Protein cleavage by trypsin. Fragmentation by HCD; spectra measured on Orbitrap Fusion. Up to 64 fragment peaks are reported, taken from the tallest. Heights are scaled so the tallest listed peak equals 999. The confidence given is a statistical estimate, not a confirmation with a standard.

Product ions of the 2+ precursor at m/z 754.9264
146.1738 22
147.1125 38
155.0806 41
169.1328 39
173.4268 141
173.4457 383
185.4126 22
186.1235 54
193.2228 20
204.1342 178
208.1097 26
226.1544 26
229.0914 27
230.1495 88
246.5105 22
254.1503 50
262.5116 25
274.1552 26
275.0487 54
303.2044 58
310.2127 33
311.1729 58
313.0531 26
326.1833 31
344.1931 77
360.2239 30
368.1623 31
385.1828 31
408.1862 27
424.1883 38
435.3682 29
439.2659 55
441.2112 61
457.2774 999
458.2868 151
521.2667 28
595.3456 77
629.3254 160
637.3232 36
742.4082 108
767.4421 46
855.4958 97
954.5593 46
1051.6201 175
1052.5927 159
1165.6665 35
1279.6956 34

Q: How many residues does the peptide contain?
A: Peptide length = 15 residues.

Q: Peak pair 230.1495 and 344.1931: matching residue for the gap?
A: The spacing comes out at 114.0436. That corresponds to asparagine (N), residue mass 114.0429.

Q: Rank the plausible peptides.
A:
1) TKNNPVLIGDPGVGK, 99%

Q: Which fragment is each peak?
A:
* 147.1125 = y1
* 155.0806 = internal PG
* 186.1235 = y2-H2O
* 204.1342 = y2
* 229.0914 = internal NN
* 230.1495 = b2
* 254.1503 = internal PGV
* 303.2044 = y3
* 310.2127 = internal PVL
* 311.1729 = internal NPV
* 326.1833 = b3-H2O
* 344.1931 = b3
* 360.2239 = y4
* 441.2112 = b4-NH3
* 457.2774 = y5
* 595.3456 = internal PVLIGD
* 629.3254 = y7
* 637.3232 = b6-NH3
* 742.4082 = y8
* 767.4421 = b7
* 855.4958 = y9
* 954.5593 = y10
* 1051.6201 = y11
* 1165.6665 = y12
* 1279.6956 = y13

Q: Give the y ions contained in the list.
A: y1, y2, y3, y4, y5, y7, y8, y9, y10, y11, y12 and y13.